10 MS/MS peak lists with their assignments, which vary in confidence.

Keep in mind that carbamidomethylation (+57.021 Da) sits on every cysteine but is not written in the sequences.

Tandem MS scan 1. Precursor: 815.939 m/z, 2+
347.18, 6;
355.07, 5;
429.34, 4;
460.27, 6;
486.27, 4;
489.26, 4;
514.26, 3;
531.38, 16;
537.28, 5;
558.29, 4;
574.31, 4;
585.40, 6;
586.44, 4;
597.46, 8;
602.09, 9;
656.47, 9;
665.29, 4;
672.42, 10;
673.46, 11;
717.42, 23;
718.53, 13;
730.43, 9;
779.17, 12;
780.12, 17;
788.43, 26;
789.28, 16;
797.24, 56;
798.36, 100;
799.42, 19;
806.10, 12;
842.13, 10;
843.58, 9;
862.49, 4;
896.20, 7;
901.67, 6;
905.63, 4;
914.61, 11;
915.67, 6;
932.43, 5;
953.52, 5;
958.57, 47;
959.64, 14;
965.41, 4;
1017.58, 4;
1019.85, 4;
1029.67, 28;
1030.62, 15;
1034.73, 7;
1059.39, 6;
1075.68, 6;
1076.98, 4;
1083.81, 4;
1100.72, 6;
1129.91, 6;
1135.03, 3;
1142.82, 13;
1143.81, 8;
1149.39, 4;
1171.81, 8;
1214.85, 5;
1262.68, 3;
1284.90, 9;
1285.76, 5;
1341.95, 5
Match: (ac)-MDEKIEIAQALISK 65%; or something else 35%
Labelled peaks: 788.43 is b6, 789.28 is b6 isotope, 531.38 is y5, 843.58 is y8, 730.43 is y7, 347.18 is y3, 460.27 is y4, 1100.72 is b9

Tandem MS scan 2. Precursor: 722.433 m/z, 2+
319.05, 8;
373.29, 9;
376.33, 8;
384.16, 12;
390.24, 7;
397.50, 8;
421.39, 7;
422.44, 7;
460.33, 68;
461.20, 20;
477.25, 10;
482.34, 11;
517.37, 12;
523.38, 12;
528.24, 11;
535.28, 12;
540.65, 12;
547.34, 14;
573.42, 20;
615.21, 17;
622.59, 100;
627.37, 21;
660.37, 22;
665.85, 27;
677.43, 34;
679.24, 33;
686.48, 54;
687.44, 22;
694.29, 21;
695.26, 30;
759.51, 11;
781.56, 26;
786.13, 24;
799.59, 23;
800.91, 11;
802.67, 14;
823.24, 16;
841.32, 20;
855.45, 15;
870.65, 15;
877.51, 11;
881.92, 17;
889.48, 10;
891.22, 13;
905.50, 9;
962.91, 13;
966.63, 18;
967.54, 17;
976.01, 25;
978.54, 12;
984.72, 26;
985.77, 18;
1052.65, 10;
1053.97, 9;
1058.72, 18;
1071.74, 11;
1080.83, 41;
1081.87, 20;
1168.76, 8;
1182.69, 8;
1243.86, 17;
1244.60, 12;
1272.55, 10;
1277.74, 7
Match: TVYPLALILSPTR 99%
Mods: none
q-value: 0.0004
Residues the ladder does not order: T1-V2, P4-L5, T12-R13
Labelled peaks: 622.59 is y11²⁺, 460.33 is y4, 686.48 is y6, 1080.83 is y10, 781.56 is y7-H2O, 984.72 is b9, 799.59 is y7, 687.44 is y6 isotope, 627.37 is b6-H2O, 573.42 is y5, 1081.87 is y10 isotope, 461.20 is y4 isotope, 966.63 is b9-H2O or y9-NH3, 985.77 is b9 isotope, 1243.86 is y11, 870.65 is y8, 1071.74 is b10, 373.29 is y3, 1168.76 is b11

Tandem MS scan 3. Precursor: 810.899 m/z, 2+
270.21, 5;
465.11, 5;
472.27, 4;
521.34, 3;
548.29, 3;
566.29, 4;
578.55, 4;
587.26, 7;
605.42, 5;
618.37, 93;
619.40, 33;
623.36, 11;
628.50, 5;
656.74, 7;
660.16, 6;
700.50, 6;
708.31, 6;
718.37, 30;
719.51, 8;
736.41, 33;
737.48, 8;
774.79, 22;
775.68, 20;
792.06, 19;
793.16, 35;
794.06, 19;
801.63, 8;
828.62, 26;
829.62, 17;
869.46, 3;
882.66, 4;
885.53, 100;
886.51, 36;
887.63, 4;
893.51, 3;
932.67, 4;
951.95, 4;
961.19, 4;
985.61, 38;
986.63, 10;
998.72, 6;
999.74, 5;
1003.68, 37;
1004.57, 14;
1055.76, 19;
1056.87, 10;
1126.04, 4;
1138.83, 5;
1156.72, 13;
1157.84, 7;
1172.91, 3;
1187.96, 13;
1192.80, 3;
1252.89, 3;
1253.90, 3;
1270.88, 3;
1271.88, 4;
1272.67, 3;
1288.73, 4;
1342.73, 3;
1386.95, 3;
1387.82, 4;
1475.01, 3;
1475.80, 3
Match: SFDDTGLGPIPSTWK 99%
Mods: none
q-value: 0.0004
Residues the ladder does not order: S1-F2, P9-I10, W14-K15
Labelled peaks: 885.53 is y8, 618.37 is y5, 985.61 is b10-H2O, 1003.68 is b10, 886.51 is y8 isotope, 793.16 is b8, 736.41 is b7, 619.40 is y5 isotope, 718.37 is b7-H2O, 828.62 is y7, 1055.76 is y10, 794.06 is b8 isotope, 829.62 is y7 isotope, 1004.57 is b10 isotope, 1156.72 is y11, 1187.96 is b12, 623.36 is b6, 1056.87 is y10 isotope, 986.63 is b10-H2O isotope, 737.48 is b7 isotope, 719.51 is b7-H2O isotope, 1157.84 is y11 isotope, 998.72 is y9, 1138.83 is y11-H2O, 465.11 is b4, 999.74 is y9 isotope, 605.42 is b6-H2O, 566.29 is b5, 1288.73 is b13, 1271.88 is y12, 1253.90 is y12-H2O, 548.29 is b5-H2O, 1386.95 is y13, 1270.88 is b13-H2O, 521.34 is y4

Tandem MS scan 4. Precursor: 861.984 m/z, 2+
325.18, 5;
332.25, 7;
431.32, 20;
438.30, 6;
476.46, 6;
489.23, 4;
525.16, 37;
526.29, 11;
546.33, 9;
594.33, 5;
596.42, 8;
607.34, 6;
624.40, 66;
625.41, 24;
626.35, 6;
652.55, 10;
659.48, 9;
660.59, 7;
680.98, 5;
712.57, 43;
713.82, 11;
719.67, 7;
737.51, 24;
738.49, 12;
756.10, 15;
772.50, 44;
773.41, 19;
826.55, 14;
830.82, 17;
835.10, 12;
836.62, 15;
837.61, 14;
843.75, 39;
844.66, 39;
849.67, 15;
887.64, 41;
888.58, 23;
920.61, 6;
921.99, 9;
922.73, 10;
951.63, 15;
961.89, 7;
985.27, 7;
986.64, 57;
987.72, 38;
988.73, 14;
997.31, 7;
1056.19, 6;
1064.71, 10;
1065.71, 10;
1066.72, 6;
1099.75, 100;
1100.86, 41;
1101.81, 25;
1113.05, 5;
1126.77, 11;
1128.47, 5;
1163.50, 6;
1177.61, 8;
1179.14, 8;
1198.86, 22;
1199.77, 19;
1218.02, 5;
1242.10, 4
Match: (pyro)-QTSPQVIVDLLDVGKK 99%
Mods: cyclisation to pyroglutamate on the N-terminus
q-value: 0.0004
Residues the ladder does not order: Q1-T2, P4-Q5, G14-K16
Labelled peaks: 1099.75 is y10, 624.40 is b6, 986.64 is y9, 772.50 is y7, 712.57 is y13²⁺, 887.64 is y8, 1100.86 is y10 isotope, 987.72 is y9 isotope, 525.16 is b5, 625.41 is b6 isotope, 737.51 is b7, 888.58 is y8 isotope, 1198.86 is y11, 431.32 is y4, 773.41 is y7 isotope, 1199.77 is y11 isotope, 951.63 is b9, 836.62 is b8, 756.10 is y14²⁺, 738.49 is b7 isotope, 526.29 is b5 isotope, 1064.71 is b10, 546.33 is y5, 659.48 is y6, 596.42 is a6, 1177.61 is b11, 332.25 is y3, 607.34 is b6-NH3

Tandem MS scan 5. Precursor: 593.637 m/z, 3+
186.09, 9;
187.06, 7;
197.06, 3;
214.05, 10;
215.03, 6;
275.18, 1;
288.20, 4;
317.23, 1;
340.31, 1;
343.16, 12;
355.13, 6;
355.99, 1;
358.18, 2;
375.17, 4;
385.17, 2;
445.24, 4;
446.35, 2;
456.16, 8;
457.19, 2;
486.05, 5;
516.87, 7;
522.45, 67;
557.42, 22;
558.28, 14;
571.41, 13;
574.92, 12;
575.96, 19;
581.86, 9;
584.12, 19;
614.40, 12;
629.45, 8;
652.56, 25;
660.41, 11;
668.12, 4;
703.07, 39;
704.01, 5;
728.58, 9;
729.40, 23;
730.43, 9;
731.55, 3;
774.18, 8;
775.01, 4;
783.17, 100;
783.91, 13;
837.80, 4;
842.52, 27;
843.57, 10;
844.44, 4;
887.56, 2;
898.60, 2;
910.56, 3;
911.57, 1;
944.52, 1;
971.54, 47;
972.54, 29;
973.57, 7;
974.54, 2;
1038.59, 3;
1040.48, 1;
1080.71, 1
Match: DVCTPAHQQLALQAAR 90%
Mods: only the fixed ones
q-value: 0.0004
Protein: Uncharacterized protein (POPTR_010G141400v4, A0ACC0SDF5)
Residues the ladder does not order: D1-V2, P5-L10, A11-L12, A14-R16
Labelled peaks: 783.17 is y14²⁺, 522.45 is y14³⁺, 703.07 is y13²⁺, 652.56 is y12²⁺, 575.96 is b10²⁺, 774.18 is y14-H2O²⁺, 629.45 is y6, 375.17 is b3, 668.12 is b12²⁺, 445.24 is y4, 197.06 is b2-H2O, 317.23 is y3

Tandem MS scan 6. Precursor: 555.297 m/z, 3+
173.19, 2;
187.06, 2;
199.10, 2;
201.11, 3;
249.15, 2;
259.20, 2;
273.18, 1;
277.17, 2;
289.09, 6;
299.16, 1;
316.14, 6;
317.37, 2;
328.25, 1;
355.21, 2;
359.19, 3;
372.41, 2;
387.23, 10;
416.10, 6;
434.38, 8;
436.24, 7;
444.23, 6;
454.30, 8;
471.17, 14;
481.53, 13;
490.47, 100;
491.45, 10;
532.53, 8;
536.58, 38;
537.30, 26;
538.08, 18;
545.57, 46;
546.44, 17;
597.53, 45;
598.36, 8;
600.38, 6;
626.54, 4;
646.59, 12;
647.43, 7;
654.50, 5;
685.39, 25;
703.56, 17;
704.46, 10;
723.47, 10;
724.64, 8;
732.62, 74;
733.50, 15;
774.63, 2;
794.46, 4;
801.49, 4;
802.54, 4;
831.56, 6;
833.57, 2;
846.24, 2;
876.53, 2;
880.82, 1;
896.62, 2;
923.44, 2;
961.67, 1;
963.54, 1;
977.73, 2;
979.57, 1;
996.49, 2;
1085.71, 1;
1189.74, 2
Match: SLGNVVDPHTIIEGGR 90%
Mods: none
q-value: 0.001
Residues the ladder does not order: S1-L2, G3-N4, V6-D7, P8-E13, G14-R16
Labelled peaks: 490.47 is y9²⁺, 732.62 is y14²⁺, 597.53 is y11²⁺, 685.39 is b7, 471.17 is b5, 481.53 is y9-H2O²⁺, 646.59 is y12²⁺, 723.47 is y14-H2O²⁺, 454.30 is b5-NH3, 289.09 is y3, 201.11 is b2, 173.19 is a2, 372.41 is b4, 355.21 is b4-NH3, 979.57 is y9

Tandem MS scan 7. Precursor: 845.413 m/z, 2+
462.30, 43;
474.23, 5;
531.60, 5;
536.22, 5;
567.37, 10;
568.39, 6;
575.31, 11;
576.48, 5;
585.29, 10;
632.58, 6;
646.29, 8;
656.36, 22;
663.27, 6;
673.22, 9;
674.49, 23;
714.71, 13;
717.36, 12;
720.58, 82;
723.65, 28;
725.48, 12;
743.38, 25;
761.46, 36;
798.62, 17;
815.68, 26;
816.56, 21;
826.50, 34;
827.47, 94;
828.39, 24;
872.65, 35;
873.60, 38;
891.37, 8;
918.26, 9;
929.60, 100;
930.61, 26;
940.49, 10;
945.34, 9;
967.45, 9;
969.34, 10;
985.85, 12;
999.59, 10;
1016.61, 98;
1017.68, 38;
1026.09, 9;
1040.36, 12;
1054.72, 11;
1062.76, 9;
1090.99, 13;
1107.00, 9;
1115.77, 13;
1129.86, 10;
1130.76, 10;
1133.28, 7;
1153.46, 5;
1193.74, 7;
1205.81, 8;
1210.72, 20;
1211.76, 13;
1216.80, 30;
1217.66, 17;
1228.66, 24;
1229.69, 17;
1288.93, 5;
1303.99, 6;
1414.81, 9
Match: DETGASLSPWAIWTR 99%
Mods: none
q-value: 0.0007
Residues the ladder does not order: D1-E2, G4-A5, S6-L7, P9-A11, T14-R15
Labelled peaks: 929.60 is y7, 1016.61 is y8, 462.30 is y3, 1017.68 is y8 isotope, 761.46 is b8, 1216.80 is y10, 723.65 is y13²⁺, 930.61 is y7 isotope, 743.38 is b8-H2O, 1228.66 is b12, 674.49 is b7, 656.36 is b7-H2O, 1210.72 is b12-H2O, 1217.66 is y10 isotope, 1229.69 is b12 isotope, 1211.76 is b12-H2O isotope, 575.31 is y4, 999.59 is y8-NH3, 673.22 is y12²⁺, 1414.81 is b13, 576.48 is y4 isotope, 474.23 is b5

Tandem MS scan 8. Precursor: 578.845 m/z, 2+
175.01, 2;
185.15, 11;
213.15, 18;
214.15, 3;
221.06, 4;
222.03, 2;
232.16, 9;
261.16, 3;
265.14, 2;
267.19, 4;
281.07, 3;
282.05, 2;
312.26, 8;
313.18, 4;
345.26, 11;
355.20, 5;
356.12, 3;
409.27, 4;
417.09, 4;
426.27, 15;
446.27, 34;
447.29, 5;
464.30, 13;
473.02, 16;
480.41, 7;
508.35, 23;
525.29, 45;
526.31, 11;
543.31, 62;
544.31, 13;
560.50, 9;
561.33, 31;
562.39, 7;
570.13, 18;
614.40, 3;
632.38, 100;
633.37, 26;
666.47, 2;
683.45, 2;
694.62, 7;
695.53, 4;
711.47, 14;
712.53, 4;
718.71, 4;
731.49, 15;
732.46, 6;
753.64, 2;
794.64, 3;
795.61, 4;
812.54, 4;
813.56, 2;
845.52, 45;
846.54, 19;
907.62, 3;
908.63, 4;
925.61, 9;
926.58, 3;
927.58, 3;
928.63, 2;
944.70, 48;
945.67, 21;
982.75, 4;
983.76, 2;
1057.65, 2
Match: VLVNVWTIGR 99%
Mods: none
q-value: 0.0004
Residues the ladder does not order: none
Labelled peaks: 632.38 is y5, 944.70 is y8, 845.52 is y7, 525.29 is b5, 446.27 is y4, 633.37 is y5 isotope, 508.35 is b5-NH3, 945.67 is y8 isotope, 846.54 is y7 isotope, 213.15 is b2, 570.13 is precursor-H2O²⁺, 473.02 is y8²⁺, 731.49 is y6, 426.27 is b4, 711.47 is b6, 185.15 is a2, 526.31 is b5 isotope, 345.26 is y3, 232.16 is y2, 925.61 is b8, 312.26 is b3, 732.46 is y6 isotope, 447.29 is y4 isotope, 908.63 is b8-NH3, 409.27 is b4-NH3, 712.53 is b6 isotope, 812.54 is b7, 795.61 is b7-NH3, 907.62 is b8-H2O, 614.40 is y5-H2O, 175.01 is y1, 813.56 is b7 isotope, 1057.65 is y9

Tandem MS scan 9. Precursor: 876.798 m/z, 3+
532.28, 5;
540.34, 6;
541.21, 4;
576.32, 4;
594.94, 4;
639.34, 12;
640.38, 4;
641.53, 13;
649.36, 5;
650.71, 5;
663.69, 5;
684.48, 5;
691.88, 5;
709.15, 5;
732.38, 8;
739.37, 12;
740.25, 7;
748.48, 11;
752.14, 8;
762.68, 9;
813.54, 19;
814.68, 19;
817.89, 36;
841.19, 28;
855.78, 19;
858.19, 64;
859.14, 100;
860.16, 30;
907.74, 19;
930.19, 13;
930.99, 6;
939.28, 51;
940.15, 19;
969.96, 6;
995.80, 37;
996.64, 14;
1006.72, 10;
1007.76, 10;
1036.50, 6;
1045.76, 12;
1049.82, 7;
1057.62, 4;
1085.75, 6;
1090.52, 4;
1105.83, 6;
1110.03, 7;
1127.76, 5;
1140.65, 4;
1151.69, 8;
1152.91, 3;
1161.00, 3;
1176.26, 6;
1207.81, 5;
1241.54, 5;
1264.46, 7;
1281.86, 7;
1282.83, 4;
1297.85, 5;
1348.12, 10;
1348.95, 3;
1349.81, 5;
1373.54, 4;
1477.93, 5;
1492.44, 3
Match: (pyro)-QEGLEVLGWRPVPVNTSVVGFYAK 90%
Mods: cyclisation to pyroglutamate on the N-terminus
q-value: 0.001
Residues the ladder does not order: Q1-L4, G8-W9, P11-V12, P13-V14, N15-V18, V19-K24
Labelled peaks: 939.28 is y17²⁺, 995.80 is y18²⁺, 817.89 is y15²⁺, 641.53 is y12²⁺, 930.19 is y17-H2O²⁺, 739.37 is y14²⁺, 639.34 is b6, 1151.69 is b10, 1281.86 is y12, 1110.03 is y20²⁺, 1085.75 is y10, 540.34 is b5, 684.48 is y6, 1477.93 is y14, 640.38 is b6 isotope, 1282.83 is y12 isotope

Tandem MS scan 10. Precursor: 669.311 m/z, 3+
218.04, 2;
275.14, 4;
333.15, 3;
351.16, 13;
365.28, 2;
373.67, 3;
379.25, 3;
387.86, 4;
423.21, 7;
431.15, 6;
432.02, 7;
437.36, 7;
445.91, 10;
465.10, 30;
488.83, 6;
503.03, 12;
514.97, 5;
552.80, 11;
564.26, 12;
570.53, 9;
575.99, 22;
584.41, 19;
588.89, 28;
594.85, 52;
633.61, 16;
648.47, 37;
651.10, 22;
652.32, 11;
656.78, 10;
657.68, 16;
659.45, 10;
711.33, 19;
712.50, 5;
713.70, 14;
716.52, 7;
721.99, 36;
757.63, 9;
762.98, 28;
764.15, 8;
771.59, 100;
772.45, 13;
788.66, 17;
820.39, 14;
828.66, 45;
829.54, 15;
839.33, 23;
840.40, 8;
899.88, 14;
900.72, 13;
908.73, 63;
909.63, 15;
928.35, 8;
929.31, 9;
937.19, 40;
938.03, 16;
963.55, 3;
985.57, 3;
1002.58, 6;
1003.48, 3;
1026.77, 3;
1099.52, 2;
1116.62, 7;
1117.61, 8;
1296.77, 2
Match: GNAQGHLIVNYQFVNCGD 99%
Mods: only the fixed ones
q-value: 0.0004
Protein: Chitinase (POPTR_013G041700, A9PHF7)
Residues the ladder does not order: G1-V9
Labelled peaks: 771.59 is b14²⁺, 908.73 is b16²⁺, 828.66 is b15²⁺, 937.19 is b17²⁺, 648.47 is b12²⁺, 721.99 is b13²⁺, 465.10 is y4, 839.33 is y7, 711.33 is y6, 584.41 is b11²⁺, 899.88 is b16-NH3²⁺ or b16-H2O²⁺, 351.16 is y3, 564.26 is y5, 503.03 is b10²⁺, 445.91 is b9²⁺, 840.40 is y7 isotope, 1116.62 is y9, 1002.58 is y8, 712.50 is y6 isotope, 333.15 is y3-H2O, 1003.48 is y8 isotope

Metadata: This one is from Populus tremula x Populus alba. The study asks whether poplar LYM2 paralogs and PcLYM2-2 splice variants are made as proteins and bind chitin. Leaf protein extracts of soil-grown grey poplar were enriched on chitin magnetic beads, and the pull-downs were separated by SDS-PAGE, digested in-gel and analysed by LC-MS/MS; there is no control group. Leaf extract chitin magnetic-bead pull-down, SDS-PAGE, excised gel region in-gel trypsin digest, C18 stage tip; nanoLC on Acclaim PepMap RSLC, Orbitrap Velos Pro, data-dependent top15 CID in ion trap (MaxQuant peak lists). The proteins underwent trypsin digestion. The measurements were made on LTQ Orbitrap Velos. The fragment scans are low resolution (about ±0.5 m/z).